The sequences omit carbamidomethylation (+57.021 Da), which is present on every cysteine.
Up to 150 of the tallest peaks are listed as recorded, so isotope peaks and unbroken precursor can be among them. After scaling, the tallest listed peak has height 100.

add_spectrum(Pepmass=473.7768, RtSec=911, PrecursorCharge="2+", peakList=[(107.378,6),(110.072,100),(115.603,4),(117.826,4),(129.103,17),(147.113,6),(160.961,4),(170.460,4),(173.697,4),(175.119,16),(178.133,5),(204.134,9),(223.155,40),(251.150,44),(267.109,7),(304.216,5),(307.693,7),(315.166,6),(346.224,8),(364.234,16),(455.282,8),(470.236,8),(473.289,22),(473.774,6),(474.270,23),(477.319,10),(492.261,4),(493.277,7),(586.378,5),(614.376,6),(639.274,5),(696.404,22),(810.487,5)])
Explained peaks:
y1: 147.113
y2: 204.134
y4: 470.236
y6: 696.404
b2: 251.150
b3: 364.234
b4: 477.319
b5: 614.376
b5^2: 307.693
y1-18: 129.103
y3-18: 315.166
b3-18: 346.224
a2: 223.155
prec^2: 473.774
int. HE: 267.109
int. LLHE: 493.277
imm. H: 110.072
Peptide candidates:
- HLLLHEGK (prob. 0.99)
Mods: none
Calculated monoisotopic mass: 945.5396 Da
Explained intensity: 72%
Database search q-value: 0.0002
Stretches of unproven order: H1-L2

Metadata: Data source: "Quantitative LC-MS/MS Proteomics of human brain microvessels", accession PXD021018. The analysed material came from Homo sapiens. Sample conditions: material: brain microvessels; extract: tryptic peptides (FASP). The digest was prepared with trypsin. For these measurements the instrument was Q Exactive HF and fragmentation was done by HCD.